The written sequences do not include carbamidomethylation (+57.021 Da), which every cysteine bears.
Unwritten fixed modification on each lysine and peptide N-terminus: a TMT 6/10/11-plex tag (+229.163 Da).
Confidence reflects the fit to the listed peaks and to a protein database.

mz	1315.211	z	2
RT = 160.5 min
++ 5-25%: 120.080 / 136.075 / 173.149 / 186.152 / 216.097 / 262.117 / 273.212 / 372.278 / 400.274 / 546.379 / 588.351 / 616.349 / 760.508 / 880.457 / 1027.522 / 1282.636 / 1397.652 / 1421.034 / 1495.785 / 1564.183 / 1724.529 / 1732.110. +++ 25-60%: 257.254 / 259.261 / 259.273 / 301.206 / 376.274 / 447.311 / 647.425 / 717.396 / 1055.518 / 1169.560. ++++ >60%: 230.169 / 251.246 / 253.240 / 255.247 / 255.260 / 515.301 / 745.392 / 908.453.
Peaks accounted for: {"y1 +K": 376.274, "y2 +A": 447.311, "y3 +V": 546.379, "y4 +T": 647.425, "y5 +I": 760.508, "b1 +A": 301.206, "b2 +V": 400.274, "b3 +D": 515.301, "b4 +T": 616.349, "b5 +E": 745.392, "b6 +Y": 908.453, "b7 +F": 1055.518, "b8 +N": 1169.560, "b9 +I": 1282.636, "a1": 273.212, "a2": 372.278, "a4": 588.351, "a5": 717.396, "a6": 880.457, "a7": 1027.522, "int TN": 216.097, "int FN": 262.117, "imm F": 120.080, "imm Y": 136.075, "tag ion": 230.169}
First choice: AVDTEYFNIDTNTGVITVAK
Est. probability: 0.99
PTMs: only the fixed ones
Monoisotopic mass: 2628.4052 Da
Bond coverage: 14 of 19
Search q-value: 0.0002
Protein match: Uncharacterized protein (MGAL_10B068436, A0A8B6HIH3)
Stretches of unproven order: D10-V15

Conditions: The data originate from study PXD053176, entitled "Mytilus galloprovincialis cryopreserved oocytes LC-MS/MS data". Sample: Mytilus galloprovincialis. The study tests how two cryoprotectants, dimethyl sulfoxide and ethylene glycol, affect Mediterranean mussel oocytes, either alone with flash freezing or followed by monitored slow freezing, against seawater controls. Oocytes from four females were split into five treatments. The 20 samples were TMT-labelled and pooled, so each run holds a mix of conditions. Recorded for this sample: material: oocytes; multiplexed conditions: seawater control, DMSO 1.5 M, ethylene glycol 1.5 M, each cryoprotectant with flash freezing or monitored slow freezing; fraction: 5. The peptides come from proteins digested with trypsin. MS instrument: LTQ Orbitrap Elite.